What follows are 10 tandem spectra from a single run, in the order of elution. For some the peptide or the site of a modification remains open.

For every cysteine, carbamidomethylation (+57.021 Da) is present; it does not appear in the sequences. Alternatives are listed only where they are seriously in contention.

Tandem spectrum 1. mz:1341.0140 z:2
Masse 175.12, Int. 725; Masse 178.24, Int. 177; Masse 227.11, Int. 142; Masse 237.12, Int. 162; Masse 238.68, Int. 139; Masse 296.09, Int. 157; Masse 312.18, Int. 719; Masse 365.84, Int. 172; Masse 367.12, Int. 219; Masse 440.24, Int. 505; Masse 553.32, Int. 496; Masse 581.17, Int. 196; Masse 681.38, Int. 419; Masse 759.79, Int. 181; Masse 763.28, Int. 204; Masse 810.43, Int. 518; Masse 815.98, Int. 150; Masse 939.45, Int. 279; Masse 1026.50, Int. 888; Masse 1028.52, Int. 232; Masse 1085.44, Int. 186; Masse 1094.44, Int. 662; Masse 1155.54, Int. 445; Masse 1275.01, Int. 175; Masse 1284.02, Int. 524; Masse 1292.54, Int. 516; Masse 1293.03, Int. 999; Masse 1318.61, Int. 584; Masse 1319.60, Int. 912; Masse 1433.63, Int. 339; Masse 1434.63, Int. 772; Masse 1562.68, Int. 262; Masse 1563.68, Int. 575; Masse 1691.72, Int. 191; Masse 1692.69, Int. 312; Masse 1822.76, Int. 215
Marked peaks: 1319.60 = y10 13C; 1026.50 = y8; 175.12 = y1; 312.18 = y2; 1318.61 = y10; 810.43 = y6; 440.24 = y3; 553.32 = y4; 1155.54 = y9; 681.38 = y5; 1433.63 = y11; 939.45 = y7; 1562.68 = y12; 763.28 = b7-H3PO4; 1691.72 = y13; 237.12 = a2
Best hit: YTDQS(ph)GEEEEDYESEEQLQHR
Estimated probability: 50%
Also possible: YT(ph)DQSGEEEEDYESEEQLQHR (prob. 45%)
Too few site-determining ions to place the modification firmly.

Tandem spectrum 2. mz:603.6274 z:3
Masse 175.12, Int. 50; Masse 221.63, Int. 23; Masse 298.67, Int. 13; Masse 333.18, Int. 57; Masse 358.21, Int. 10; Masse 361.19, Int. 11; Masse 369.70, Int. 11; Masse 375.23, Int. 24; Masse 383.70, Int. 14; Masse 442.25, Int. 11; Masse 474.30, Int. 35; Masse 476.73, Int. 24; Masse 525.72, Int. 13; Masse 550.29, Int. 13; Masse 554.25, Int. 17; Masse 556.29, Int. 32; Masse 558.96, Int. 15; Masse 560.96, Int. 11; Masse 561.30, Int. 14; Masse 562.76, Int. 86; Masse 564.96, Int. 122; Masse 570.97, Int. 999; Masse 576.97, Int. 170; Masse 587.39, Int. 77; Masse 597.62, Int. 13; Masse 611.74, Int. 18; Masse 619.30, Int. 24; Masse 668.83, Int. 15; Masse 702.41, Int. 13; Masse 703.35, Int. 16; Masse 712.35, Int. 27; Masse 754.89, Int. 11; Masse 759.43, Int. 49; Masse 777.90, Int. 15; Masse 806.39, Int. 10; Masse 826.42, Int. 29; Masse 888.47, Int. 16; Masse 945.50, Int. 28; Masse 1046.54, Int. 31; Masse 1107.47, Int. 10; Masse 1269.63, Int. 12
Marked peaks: 570.97 = precursor-H3PO4^3; 562.76 = b11-H3PO4^2; 587.39 = y5; 333.18 = b6-H3PO4^2; 175.12 = y1; 759.43 = y7; 474.30 = y4; 1046.54 = y10; 945.50 = y9; 712.35 = b14-H3PO4^2; 375.23 = y3; 476.73 = b9-H3PO4^2; 619.30 = b12-H3PO4^2; 221.63 = b3^2; 611.74 = b11^2; 888.47 = y8; 777.90 = y15-H3PO4^2; 668.83 = b13-H3PO4^2; 383.70 = b7-H3PO4^2; 597.62 = precursor-H2O^3; 525.72 = b9^2; 298.67 = b5^2; 702.41 = y6; 1269.63 = y13-H3PO4; 442.25 = b3; 358.21 = y3-NH3
Best hit: RERPGS(ph)TGEGDLVSLR
Estimated probability: 98%
Also possible: n/a
Mass error: +1.4 ppm

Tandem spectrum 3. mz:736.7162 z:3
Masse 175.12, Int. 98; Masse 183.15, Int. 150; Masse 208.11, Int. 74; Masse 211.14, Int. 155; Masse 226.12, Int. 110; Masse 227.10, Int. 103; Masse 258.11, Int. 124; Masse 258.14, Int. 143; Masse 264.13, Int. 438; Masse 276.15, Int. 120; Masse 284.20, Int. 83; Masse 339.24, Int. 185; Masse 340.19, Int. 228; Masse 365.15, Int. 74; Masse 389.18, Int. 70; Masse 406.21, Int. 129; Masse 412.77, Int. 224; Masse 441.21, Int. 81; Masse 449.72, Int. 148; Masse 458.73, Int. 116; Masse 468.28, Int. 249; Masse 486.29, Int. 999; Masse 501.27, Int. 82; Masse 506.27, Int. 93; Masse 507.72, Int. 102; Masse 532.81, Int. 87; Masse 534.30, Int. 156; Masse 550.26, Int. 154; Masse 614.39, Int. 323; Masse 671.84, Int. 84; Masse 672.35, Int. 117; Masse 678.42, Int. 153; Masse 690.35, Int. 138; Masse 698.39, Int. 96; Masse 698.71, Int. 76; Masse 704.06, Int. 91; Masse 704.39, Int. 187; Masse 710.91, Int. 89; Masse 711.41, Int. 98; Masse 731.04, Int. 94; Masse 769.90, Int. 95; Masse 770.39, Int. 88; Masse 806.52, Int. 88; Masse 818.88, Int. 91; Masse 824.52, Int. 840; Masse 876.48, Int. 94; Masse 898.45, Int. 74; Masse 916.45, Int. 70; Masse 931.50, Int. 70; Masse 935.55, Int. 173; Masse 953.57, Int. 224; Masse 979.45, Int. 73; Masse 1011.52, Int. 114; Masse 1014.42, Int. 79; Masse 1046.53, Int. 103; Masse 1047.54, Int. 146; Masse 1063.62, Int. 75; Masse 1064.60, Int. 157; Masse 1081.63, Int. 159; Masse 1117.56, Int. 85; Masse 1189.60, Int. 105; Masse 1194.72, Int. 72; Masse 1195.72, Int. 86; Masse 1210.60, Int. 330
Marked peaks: 486.29 = y4; 824.52 = y7; 614.39 = y5; 468.28 = y4-H2O; 340.19 = int PEI; 412.77 = y7^2; 953.57 = y8; 704.39 = precursor-H3PO4^3 13C; 339.24 = int PIK; 1081.63 = y9; 1064.60 = y9-NH3; 534.30 = b4; 211.14 = int PI; 678.42 = int PIKPLE; 183.15 = int PI-CO; 258.14 = y2-H2O; 690.35 = b6-H3PO4; 406.21 = b3; 258.11 = int QE; 276.15 = y2; 458.73 = b8-H3PO4^2; 226.12 = b2-NH3; 227.10 = int PE; 507.72 = b8^2; 711.41 = y12^2 13C; 731.04 = precursor-NH3^3; 704.06 = precursor-H3PO4^3; 710.91 = y12^2; 806.52 = y7-H2O; 532.81 = y9-NH3^2; 1195.72 = y10 13C; 1014.42 = b8; 1063.62 = y9-H2O; 1194.72 = y10; 389.18 = b3-NH3; 916.45 = b8-H3PO4
Best hit: KNYKSS(ph)PEIQEPIKPLEK
Estimated probability: 75%
Also possible: KNYKS(ph)SPEIQEPIKPLEK (prob. 20%)
Too few site-determining ions to place the modification firmly.

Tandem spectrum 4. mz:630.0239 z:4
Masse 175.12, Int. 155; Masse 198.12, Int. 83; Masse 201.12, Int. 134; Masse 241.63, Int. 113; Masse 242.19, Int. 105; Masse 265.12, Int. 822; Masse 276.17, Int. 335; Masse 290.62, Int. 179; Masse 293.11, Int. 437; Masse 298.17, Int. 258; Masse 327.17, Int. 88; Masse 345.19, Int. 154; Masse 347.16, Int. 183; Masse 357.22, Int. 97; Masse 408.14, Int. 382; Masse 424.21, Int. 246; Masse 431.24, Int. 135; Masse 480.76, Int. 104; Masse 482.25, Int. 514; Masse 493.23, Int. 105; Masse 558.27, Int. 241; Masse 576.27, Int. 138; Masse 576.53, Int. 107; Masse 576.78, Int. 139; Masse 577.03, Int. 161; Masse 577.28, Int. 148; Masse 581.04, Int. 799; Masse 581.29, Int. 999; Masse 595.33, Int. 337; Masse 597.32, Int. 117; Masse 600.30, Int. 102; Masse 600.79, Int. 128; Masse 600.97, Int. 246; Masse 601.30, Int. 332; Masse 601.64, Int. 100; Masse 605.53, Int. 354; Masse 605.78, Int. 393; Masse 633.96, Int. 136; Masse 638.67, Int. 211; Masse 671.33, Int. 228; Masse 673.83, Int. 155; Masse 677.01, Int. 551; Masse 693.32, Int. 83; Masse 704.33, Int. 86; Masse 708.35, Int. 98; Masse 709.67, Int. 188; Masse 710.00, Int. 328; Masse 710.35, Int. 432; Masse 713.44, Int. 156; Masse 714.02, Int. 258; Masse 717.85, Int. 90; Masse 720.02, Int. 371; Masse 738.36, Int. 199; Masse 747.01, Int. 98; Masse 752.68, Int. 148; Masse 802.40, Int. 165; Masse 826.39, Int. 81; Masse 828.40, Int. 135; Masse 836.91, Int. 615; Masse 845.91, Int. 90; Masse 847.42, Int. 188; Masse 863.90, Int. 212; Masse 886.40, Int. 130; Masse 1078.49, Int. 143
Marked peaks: 265.12 = a2; 482.25 = y4-H3PO4; 293.11 = b2; 710.35 = y6-H3PO4; 605.78 = precursor-H3PO4^4 13C; 408.14 = b3; 605.53 = precursor-H3PO4^4; 595.33 = y5-H3PO4; 276.17 = y2; 298.17 = y5-H3PO4^2; 424.21 = y7-H3PO4^2; 863.90 = b14-H3PO4^2; 847.42 = y7-H3PO4; 347.16 = y5^2; 290.62 = y4^2; 802.40 = y13-H3PO4^2; 673.83 = y11-H3PO4^2; 175.12 = y1; 345.19 = y3-H3PO4; 241.63 = y4-H3PO4^2; 480.76 = y8-H3PO4^2
Best hit: YEDIKS(ph)KEEQELHDIHS(ph)TR
Estimated probability: 95%
Also possible: n/a
Mass error: +1.7 ppm
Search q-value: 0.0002

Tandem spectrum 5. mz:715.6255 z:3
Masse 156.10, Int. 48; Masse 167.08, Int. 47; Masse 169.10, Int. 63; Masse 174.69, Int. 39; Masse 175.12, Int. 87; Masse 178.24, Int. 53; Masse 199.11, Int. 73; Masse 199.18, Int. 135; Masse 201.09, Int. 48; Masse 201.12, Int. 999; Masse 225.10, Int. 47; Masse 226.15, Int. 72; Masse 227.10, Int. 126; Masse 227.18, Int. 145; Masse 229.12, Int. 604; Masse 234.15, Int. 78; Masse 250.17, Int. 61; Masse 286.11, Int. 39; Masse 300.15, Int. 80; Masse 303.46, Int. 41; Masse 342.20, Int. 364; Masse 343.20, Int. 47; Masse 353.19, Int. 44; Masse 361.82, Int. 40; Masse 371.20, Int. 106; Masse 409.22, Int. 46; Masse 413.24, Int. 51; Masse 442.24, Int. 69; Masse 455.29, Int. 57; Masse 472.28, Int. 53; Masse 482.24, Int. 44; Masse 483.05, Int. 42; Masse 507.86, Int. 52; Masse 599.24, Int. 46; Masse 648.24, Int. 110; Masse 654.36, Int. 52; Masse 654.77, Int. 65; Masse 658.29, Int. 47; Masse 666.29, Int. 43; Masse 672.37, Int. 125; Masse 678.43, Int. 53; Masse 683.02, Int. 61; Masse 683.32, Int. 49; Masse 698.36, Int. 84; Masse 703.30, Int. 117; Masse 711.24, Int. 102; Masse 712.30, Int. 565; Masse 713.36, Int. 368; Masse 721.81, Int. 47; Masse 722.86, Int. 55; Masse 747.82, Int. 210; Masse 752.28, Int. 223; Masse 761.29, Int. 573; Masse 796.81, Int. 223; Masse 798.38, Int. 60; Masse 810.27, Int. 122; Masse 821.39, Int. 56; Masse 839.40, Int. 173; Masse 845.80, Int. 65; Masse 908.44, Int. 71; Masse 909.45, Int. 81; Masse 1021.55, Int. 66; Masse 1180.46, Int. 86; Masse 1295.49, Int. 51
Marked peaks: 201.12 = a2; 229.12 = b2; 761.29 = y14-H3PO4^2; 713.36 = y7; 342.20 = b3; 796.81 = y15-H3PO4^2; 839.40 = y9-H3PO4; 227.18 = int II; 199.18 = int II-CO; 227.10 = int PE; 810.27 = y14^2; 648.24 = y12-H3PO4^2; 371.20 = y3; 234.15 = y2; 199.11 = int PE-CO; 442.24 = y4; 845.80 = y15^2; 169.10 = int AP; 455.29 = b4; 1295.49 = y12-H3PO4; 225.10 = int HS; 353.19 = y3-H2O
Best hit: DIILAPES(ph)CEGS(ph)PSSAHSK
Estimated probability: 99%
Also possible: n/a
Mass error: +0.6 ppm
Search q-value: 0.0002

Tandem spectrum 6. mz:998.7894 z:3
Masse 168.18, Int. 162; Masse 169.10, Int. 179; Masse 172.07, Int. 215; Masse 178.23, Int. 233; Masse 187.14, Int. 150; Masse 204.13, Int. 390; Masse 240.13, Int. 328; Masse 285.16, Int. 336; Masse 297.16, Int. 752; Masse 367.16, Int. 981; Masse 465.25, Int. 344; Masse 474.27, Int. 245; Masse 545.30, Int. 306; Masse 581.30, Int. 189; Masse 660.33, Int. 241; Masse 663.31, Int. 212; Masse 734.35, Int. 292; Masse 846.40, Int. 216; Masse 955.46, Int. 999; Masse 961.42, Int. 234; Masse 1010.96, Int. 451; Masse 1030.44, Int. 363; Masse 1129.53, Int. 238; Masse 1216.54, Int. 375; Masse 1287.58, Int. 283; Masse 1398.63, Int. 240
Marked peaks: 367.16 = int PPGD; 297.16 = int QPA; 204.13 = y2; 465.25 = int PAPAQ; 285.16 = b3; 240.13 = int APA; 545.30 = y7; 474.27 = y6; 660.33 = y8; 846.40 = y10; 172.07 = b2; 581.30 = b6
Best hit: GNLQPAPAQPPGDPAAQASVS(ph)NGEDAGGGVGK
Estimated probability: 60%
Also possible: GNLQPAPAQPPGDPAAQAS(ph)VSNGEDAGGGVGK (prob. 25%)
Too few site-determining ions to place the modification firmly.

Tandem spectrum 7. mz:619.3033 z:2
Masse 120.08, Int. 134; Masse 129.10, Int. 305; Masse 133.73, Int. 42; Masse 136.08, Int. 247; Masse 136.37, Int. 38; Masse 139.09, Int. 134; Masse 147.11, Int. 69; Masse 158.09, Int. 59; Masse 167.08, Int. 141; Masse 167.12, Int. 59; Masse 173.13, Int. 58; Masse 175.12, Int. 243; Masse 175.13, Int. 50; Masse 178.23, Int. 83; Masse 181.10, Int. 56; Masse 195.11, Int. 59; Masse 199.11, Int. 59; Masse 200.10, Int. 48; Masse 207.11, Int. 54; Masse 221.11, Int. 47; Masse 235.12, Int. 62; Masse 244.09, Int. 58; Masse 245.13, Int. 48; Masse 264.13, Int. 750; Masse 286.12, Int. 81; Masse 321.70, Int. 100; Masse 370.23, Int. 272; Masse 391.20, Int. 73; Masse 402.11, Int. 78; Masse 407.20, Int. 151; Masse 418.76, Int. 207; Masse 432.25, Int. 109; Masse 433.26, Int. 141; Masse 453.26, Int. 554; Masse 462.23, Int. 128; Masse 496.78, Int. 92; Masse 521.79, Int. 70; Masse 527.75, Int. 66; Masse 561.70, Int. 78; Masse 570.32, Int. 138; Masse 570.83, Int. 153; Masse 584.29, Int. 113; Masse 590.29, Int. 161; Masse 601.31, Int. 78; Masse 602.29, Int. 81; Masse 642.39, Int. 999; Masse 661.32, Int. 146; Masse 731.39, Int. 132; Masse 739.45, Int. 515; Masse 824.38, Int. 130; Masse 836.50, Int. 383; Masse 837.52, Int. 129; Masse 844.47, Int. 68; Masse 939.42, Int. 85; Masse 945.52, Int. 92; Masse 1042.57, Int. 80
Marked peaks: 642.39 = y6; 453.26 = y9-H3PO4^2; 739.45 = y7; 836.50 = y8; 370.23 = y7^2; 175.12 = y1; 418.76 = y8^2; 570.32 = precursor-H3PO4^2; 120.08 = imm(F); 432.25 = y4; 321.70 = y6^2; 496.78 = y10-H3PO4^2; 402.11 = b3; 158.09 = y1-NH3; 167.12 = int PP-CO; 195.11 = int PP; 207.11 = a2; 245.13 = y2-NH3
Best hit: FSS(ph)PPPLAVSR
Estimated probability: 95%
Also possible: n/a
Mass error: +1.3 ppm

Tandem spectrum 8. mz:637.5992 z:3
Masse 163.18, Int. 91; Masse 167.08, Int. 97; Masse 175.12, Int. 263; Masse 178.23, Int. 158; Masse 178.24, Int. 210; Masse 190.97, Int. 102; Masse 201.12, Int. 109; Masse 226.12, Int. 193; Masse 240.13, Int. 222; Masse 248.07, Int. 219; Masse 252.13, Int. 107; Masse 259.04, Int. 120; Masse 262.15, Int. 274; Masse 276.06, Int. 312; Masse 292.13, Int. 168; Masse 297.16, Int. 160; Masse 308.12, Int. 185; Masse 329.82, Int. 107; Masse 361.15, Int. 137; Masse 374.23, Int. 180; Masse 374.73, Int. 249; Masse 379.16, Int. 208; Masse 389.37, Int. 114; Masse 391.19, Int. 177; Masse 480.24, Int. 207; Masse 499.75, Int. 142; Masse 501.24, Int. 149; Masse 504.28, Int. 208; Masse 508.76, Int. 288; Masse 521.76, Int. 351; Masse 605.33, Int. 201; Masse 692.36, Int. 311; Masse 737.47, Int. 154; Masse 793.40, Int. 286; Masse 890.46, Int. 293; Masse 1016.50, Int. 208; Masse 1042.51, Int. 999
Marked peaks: 276.06 = b2; 692.36 = y6; 890.46 = y8; 793.40 = y7; 262.15 = y2; 175.12 = y1; 248.07 = a2; 379.16 = int SYGA; 504.28 = y4; 480.24 = y9-H3PO4^2; 605.33 = y5; 308.12 = int SYG; 391.19 = y3; 292.13 = int YGA
Best hit: DCSYGAVTS(ph)PTSTLESR
Estimated probability: 90%
Also possible: n/a
Mass error: -0.4 ppm

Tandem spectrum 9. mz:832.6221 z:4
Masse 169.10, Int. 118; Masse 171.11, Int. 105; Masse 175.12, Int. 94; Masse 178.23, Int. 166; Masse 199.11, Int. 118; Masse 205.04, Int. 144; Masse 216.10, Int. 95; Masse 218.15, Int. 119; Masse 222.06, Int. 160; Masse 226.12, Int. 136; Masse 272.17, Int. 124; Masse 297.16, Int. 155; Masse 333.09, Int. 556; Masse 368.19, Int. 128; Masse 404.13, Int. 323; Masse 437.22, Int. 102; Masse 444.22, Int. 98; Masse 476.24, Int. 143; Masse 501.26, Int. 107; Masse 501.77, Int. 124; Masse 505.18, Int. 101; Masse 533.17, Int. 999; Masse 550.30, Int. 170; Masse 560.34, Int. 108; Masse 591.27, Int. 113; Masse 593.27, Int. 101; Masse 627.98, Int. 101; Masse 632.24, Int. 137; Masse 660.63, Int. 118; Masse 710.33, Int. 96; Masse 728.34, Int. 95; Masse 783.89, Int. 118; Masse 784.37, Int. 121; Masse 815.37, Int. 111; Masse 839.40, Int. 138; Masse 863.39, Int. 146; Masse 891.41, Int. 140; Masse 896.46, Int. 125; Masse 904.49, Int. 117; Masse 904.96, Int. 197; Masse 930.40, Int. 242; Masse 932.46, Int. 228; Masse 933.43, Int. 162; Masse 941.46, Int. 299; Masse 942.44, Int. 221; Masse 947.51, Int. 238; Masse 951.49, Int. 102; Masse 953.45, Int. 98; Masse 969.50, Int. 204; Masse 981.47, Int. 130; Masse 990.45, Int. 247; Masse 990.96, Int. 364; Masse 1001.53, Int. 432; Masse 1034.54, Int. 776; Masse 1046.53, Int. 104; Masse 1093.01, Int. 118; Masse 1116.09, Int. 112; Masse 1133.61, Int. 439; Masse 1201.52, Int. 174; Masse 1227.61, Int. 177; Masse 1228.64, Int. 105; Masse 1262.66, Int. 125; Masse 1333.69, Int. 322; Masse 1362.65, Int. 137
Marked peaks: 1001.53 = y9; 990.96 = y18^2 13C; 941.46 = y18-H3PO4^2; 990.45 = y18^2; 930.40 = b9; 1227.61 = y11; 1201.52 = b12; 550.30 = b6-H2O; 297.16 = b3; 476.24 = y4; 891.41 = y16^2; 368.19 = b4; 218.15 = y2; 169.10 = b2; 660.63 = y18^3; 904.49 = y8; 591.27 = y5; 815.37 = b8; 501.26 = y9^2; 437.22 = b5-H2O; 444.22 = y8-NH3^2; 710.33 = b7-H2O; 728.34 = b7
Best hit: APQASICSDVDGFPTSQATS(ph)PEPGKKDEEAK
Estimated probability: 60%
Also possible: APQASICSDVDGFPTS(ph)QATSPEPGKKDEEAK (prob. 20%); APQASICSDVDGFPTSQAT(ph)SPEPGKKDEEAK (prob. 15%)
Too few site-determining ions to place the modification firmly.

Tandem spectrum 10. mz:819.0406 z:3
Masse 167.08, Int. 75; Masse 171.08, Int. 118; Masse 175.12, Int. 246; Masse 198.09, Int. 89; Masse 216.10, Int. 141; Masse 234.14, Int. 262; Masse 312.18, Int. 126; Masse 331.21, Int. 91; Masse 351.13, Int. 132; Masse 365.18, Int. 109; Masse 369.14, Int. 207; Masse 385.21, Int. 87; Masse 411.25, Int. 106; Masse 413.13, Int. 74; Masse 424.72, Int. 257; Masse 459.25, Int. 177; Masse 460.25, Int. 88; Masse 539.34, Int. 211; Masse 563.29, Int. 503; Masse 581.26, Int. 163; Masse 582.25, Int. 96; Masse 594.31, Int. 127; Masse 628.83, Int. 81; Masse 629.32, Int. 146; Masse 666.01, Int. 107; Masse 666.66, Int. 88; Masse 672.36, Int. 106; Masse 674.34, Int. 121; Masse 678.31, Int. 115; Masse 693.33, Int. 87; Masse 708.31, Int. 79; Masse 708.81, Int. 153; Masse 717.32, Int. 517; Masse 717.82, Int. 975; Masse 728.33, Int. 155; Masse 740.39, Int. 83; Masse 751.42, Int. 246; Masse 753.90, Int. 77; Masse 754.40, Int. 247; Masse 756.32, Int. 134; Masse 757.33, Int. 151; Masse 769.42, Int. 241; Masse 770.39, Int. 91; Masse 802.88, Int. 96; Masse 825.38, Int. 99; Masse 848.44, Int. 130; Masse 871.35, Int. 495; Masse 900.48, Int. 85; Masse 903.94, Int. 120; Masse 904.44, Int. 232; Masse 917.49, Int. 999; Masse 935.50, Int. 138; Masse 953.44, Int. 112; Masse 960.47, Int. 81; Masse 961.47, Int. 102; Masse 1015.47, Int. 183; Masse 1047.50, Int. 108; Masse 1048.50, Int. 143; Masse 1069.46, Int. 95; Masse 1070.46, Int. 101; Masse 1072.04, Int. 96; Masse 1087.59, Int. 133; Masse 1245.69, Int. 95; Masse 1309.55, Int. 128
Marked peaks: 917.49 = y8-H3PO4; 175.12 = y1; 751.42 = y6; 904.44 = y19-H3PO4^2 13C; 539.34 = y4; 1015.47 = y8; 459.25 = y8-H3PO4^2; 216.10 = b2; 1087.59 = y10-H3PO4; 1309.55 = b15-H2O; 312.18 = y2; 903.94 = y19-H3PO4^2; 411.25 = y3; 802.88 = y15^2; 198.09 = b2-H2O; 753.90 = y15-H3PO4^2
Best hit: QSSTFGGADGGFSAGIPS(ph)PDKVHR
Estimated probability: 90%
Also possible: n/a
Mass error: +1.4 ppm
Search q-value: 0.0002

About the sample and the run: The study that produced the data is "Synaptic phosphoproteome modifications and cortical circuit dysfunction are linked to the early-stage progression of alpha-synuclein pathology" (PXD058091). Sample organism: Mus musculus. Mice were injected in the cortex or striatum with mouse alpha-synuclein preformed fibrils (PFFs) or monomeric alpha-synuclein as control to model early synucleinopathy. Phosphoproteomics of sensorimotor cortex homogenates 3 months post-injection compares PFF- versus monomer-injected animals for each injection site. The sample: strain: C57; material: sensorimotor cortex homogenate; treatment: alpha-synuclein preformed fibrils; time: 3 months post-injection; extract: phosphopeptide enrichment (PolyMAC). The protein sample was treated with trypsin for digestion. Setup: Orbitrap Fusion Lumos, HCD.